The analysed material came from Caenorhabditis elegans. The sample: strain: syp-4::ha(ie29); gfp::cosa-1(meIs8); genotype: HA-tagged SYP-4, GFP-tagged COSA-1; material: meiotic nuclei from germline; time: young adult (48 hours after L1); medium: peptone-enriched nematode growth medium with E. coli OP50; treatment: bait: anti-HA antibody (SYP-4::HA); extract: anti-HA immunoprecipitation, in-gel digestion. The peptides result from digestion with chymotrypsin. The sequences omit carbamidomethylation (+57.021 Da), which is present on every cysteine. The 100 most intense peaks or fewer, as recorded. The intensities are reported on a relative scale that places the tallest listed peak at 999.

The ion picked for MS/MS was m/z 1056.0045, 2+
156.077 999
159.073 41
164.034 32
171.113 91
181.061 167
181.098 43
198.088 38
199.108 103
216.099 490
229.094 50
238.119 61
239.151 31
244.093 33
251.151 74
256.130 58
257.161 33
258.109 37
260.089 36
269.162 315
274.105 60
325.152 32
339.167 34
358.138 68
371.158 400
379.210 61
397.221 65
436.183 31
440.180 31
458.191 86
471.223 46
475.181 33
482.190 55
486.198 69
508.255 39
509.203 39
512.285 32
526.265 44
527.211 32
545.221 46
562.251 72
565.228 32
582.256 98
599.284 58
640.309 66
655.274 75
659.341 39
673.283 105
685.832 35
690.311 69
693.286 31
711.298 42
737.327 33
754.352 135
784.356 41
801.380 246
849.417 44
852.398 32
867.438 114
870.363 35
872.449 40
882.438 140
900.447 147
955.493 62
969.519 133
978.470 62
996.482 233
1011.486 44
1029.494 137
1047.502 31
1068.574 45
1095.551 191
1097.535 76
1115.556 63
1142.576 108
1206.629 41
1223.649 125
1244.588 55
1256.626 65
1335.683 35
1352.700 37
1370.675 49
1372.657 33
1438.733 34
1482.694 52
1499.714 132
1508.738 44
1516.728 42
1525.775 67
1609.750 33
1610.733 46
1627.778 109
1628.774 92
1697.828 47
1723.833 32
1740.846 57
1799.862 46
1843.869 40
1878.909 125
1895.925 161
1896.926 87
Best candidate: SQPTGDSSQKVELNNEQIH (confidence 0.99)
Formula: C86H139N27O35
Precursor error: +0.8 ppm
Backbone bonds with an ion: 15 of 18
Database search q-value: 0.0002
Protein: OCIA domain-containing protein (CELE_F48C1.6, O01572)
Residues whose order the peaks leave open: S1-Q2, P3-T4, S8-Q9
Fragment annotation: 156.077 (y1), 171.113 (int PT-CO), 181.098 (int PT-H2O), 198.088 (b2-H2O), 199.108 (int PT), 216.099 (b2), 229.094 (int NN), 238.119 (int PTG-H2O), 244.093 (int NE), 251.151 (y2-H2O), 256.130 (int PTG), 257.161 (int QK), 258.109 (int EQ), 260.089 (int GDS), 269.162 (y2), 274.105 (int TGD), 358.138 (int NNE), 371.158 (int PTGD), 379.210 (y3-H2O), 397.221 (y3), 458.191 (int PTGDS), 471.223 (b5), 486.198 (int NNEQ), 508.255 (y4-H2O), 526.265 (y4), 545.221 (int PTGDSS), 640.309 (y5), 655.274 (b7-H2O), 673.283 (b7), 737.327 (y6-NH3), 754.352 (y6), 849.417 (y15(2+)), 867.438 (y7), 870.363 (b9-H2O), 978.470 (b18(2+)), 996.482 (y8), 1047.502 (parent-NH3(2+)), 1095.551 (y9), 1097.535 (b11-H2O), 1206.629 (y10-NH3), 1223.649 (y10), 1244.588 (b12), 1438.733 (y12), 1508.738 (y13-NH3), 1525.775 (y13), 1697.828 (y15), 1878.909 (y17-NH3), 1895.925 (y17), 1896.926 (y17 M+1)